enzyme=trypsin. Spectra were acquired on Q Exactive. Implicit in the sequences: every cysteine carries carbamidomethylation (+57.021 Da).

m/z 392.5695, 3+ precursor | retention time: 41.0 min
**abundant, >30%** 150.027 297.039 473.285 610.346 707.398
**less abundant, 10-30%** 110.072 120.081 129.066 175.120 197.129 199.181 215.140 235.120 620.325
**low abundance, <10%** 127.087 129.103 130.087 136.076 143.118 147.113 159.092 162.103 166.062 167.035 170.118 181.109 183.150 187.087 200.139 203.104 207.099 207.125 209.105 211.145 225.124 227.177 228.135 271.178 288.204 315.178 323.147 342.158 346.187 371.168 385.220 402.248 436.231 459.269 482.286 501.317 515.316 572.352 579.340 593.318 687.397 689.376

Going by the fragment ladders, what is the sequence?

The precursor m/z of 392.5695 at charge 3+ translates to a neutral mass of 1174.687 Da.

y-ion series, C-terminus onward, starting at 19.018 (water plus a proton):
y1 175.120: +156.102 = R
y2 288.204: +113.084 = L/I
y3 402.248: +114.044 = N
y4 473.285: +71.037 = A
y5 610.346: +137.061 = H
y6 707.398: +97.052 = P
From the last y ion to the intact peptide (MH+): 468.30 = residues left unassigned

Combined: [468.30]PHANLR. These steps give only the mass of each gap. Read L as L or I.

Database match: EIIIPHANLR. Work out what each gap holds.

468.30 Da is EIII, whose residues add up to 468.295.
Total: 1174.682 Da calculated, 1174.687 Da from the precursor.

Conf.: confident
Peak annotations:
y1: 175.120
y2: 288.204
y3: 402.248
y4: 473.285
y5: 610.346
y6: 707.398
y2-NH3: 271.178
y3-NH3: 385.220
y5-NH3: 593.318
y9-NH3²⁺: 515.316
b2-H2O: 225.124
a2: 215.140
int(HA-CO): 181.109
int(IP-CO): 183.150
int(II-CO): 199.181
int(NL-CO): 200.139
int(PH-CO): 207.125
int(HA): 209.105
int(IP): 211.145
int(II): 227.177
int(NL): 228.135
int(PH): 235.120
int(HAN): 323.147
int(HANL): 436.231
imm H: 110.072